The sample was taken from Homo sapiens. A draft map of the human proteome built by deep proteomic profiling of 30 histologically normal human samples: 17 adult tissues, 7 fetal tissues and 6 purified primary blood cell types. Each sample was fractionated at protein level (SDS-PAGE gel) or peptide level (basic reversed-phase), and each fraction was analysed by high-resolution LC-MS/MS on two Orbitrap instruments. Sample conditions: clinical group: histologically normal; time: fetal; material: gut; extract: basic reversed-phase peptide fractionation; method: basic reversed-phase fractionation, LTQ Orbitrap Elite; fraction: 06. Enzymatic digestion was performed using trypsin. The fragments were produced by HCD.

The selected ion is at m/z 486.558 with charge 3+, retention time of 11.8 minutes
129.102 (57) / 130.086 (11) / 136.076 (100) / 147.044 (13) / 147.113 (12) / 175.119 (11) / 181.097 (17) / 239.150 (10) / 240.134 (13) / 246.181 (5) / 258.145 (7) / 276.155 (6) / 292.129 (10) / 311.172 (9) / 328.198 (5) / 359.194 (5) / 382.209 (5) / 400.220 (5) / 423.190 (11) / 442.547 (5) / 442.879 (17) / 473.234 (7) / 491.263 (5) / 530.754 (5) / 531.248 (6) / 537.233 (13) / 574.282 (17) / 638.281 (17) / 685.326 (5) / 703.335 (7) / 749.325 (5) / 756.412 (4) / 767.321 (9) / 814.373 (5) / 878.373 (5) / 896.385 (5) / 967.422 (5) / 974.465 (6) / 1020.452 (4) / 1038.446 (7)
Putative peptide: YQKAAEETNM(ox)EK - secure
Modified residues: oxidation on M10
Calculated monoisotopic mass: 1456.6504 Da
Bonds covered: 9 of 11
Source protein: LIM domain and actin-binding protein 1 (LIMA1, Q9UHB6)
Residues: 41-52
Observed mass: 1456.652 Da
Peak assignments: immonium Y = 136.076, y1-18 = 129.102, y5 = 638.281, y5-64 = 574.282, y4 = 537.233, y1 = 147.113, y1-17 = 130.086, y3 = 423.190, b2 = 292.129, y6 = 767.321, y2-18 = 258.145, y4-64 = 473.234, y9 = 1038.446, y2 = 276.155, KAAE internal = 400.220, b4 = 491.263, QKA internal = 328.198, y3-64 = 359.194